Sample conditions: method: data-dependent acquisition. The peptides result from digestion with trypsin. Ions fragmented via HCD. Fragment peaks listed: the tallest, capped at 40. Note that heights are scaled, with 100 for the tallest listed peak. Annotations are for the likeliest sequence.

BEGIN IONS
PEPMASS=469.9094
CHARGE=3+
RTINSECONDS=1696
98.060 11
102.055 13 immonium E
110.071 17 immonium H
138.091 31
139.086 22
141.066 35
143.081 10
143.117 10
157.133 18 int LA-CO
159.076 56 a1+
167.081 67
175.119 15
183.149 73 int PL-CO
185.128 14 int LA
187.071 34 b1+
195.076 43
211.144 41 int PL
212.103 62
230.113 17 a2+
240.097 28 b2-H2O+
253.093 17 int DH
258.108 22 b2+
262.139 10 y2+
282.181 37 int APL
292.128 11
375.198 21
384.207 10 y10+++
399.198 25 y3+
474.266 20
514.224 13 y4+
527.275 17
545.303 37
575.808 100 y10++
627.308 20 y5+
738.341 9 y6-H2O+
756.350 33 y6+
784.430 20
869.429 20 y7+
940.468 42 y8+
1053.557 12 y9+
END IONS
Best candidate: [Carbamidomethyl]-EAPLAIELDHDK (tentative); alternatively E[Carbamidomethyl]APLAIELDHDK (doubtful)